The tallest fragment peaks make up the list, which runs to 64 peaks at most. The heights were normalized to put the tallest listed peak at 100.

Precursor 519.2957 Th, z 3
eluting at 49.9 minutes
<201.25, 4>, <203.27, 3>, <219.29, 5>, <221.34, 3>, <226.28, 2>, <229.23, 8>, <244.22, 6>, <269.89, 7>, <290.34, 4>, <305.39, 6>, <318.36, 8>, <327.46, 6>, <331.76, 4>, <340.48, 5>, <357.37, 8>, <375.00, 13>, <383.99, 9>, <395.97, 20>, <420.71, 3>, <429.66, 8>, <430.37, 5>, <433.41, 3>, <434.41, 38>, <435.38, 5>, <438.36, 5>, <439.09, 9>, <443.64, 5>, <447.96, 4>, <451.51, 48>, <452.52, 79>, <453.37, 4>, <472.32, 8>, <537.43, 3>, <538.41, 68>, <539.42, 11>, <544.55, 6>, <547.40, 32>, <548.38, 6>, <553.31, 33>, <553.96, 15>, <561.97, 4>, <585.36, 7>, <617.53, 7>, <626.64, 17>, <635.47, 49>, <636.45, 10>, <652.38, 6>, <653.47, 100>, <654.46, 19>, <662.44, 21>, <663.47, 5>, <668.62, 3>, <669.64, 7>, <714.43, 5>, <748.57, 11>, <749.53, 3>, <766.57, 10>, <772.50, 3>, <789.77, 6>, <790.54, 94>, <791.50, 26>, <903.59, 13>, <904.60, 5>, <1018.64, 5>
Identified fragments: 451.51 is y1 +K(+304.21) | 226.28 is y1++ | 538.41 is y2 +S | 653.47 is y3 +D | 766.57 is y4 +L | 383.99 is y4++ | 447.96 is y5++ +Q | 561.97 is y7++ +LD | 434.41 is b1 +(+304.21)-E | 547.40 is b2 +L | 662.44 is b3 +D | 790.54 is b4 +Q | 395.97 is b4++ | 903.59 is b5 +L | 452.52 is b5++ | 1018.64 is b6 +D | 553.31 is b7++ +S | 433.41 is y1-H2O | 635.47 is y3-H2O | 748.57 is y4-H2O | 375.00 is y4-H2O++ | 439.09 is y5-H2O++ | 772.50 is b4-H2O | 435.38 is b1 iso1 | 539.42 is y2 iso1 | 548.38 is b2 iso1 | 654.46 is y3 iso1 | 663.47 is b3 iso1 | 791.50 is b4 iso1 | 904.60 is b5 iso1
Top hit: (+304.21)-ELDQLDSK(+304.21), confident, 99%
Modified residues: an iTRAQ 8-plex tag on the N-terminus and an iTRAQ 8-plex tag on K8
Elemental formula: C53[13C]14H114N16[15N]2O23
Backbone bonds with an ion: 7 of 7
Residues the ladder does not order: none

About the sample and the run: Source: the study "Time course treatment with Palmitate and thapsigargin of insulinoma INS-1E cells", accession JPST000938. The sample analysed here came from Rattus rattus. The sample: material: INS-1E insulinoma cells; strain: INS-1E. Proteolysis was carried out with trypsin. The measurements used LTQ Orbitrap Velos as the mass spectrometer and CID for fragmentation. Fragments were measured at unit resolution, so match them within 0.5 m/z.